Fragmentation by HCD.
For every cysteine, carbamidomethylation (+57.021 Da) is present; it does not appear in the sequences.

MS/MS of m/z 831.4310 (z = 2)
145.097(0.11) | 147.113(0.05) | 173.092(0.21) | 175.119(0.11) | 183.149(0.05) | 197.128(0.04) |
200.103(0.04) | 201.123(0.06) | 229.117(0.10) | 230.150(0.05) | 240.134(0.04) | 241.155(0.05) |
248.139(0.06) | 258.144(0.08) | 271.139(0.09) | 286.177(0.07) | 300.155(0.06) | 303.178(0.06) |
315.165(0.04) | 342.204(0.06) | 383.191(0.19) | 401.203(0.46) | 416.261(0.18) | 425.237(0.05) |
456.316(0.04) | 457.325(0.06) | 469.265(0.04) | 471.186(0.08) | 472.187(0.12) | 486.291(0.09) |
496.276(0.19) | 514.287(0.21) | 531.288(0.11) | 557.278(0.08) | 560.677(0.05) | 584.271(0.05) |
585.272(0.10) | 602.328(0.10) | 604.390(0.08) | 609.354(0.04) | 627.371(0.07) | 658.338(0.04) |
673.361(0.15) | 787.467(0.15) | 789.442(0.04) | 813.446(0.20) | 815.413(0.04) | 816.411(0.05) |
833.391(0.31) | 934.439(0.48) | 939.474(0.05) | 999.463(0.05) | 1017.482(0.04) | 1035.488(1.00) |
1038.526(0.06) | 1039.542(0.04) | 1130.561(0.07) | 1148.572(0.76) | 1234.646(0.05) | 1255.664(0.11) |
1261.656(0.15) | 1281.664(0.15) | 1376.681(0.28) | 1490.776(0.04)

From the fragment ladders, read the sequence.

The precursor's neutral mass is 1660.847 Da, given m/z 831.4310 and charge 2+.

Reading the y ions from the C-terminus, with water plus a proton (19.018) as the start:
y1 175.119: +156.101 = R
y2 303.178: +128.059 = Q
y3 416.261: +113.083 = L/I
y4 531.288: +115.027 = D
y5 602.328: +71.040 = A
y6 673.361: +71.033 = A
y7 833.391: +160.030 = C(+57.02)
y8 934.439: +101.048 = T
y9 1035.488: +101.049 = T
y10 1148.572: +113.084 = L/I
y11 1261.656: +113.084 = L/I
y12 1376.681: +115.025 = D
Whole peptide (MH+) minus the last y ion: 285.17 = an unassigned stretch

From a start of one proton (1.007), the b ions read from the N-terminal end:
b2 173.092: +172.085 = possibly A + T
b3 286.177: +113.085 = L/I
b4 401.203: +115.026 = D
b5 514.287: +113.084 = L/I
b6 627.371: +113.084 = L/I

The steps fix [172.085]LDLLTTCAADLQR, where a mass stands for residues that they leave open. L is written for L/I.

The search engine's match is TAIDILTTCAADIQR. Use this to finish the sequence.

TA accounts for the 172.085 gap (calc. 172.085).
Peptide mass: 1660.845 Da (calculated).

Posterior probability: 99%
Peak labels:
145.097,a2
173.092,b2
175.119,y1
201.123,internal ID-CO
229.117,internal ID
286.177,b3
300.155,internal AID
303.178,y2
342.204,internal IDI
383.191,b4-H2O
401.203,b4
416.261,y3
486.291,a5
496.276,b5-H2O
514.287,b5
531.288,y4
602.328,y5
609.354,b6-H2O
627.371,b6
673.361,y6
833.391,y7
934.439,y8
1017.482,y9-H2O
1035.488,y9
1130.561,y10-H2O
1148.572,y10
1261.656,y11
1376.681,y12